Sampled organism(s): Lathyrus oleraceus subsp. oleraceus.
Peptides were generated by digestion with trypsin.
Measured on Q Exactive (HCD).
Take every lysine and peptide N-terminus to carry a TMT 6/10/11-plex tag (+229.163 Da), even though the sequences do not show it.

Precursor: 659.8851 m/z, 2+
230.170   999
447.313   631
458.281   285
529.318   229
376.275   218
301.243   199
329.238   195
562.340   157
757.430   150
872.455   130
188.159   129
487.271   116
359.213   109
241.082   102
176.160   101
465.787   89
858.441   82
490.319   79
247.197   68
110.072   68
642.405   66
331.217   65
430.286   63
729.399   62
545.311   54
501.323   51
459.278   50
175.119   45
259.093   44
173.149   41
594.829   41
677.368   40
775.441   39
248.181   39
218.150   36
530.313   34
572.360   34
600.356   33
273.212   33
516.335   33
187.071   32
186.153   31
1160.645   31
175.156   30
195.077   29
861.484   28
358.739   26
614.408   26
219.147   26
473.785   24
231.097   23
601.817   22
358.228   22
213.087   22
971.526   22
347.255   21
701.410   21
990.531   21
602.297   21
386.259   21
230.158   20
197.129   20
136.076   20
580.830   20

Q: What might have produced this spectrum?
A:
- VEAIDDAK [99%]

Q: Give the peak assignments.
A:
- internal DA, 187.07
- whole tag, 230.17
- a1, 301.24
- b1, 329.24
- y1, 376.28
- a2, 430.29
- y2, 447.31
- b2, 458.28
- a3, 501.32
- b3, 529.32
- y3-17, 545.31
- y3, 562.34
- a4, 614.41
- b4, 642.41
- y4, 677.37
- b5, 757.43
- y6, 861.48
- b6, 872.46
- y7, 990.53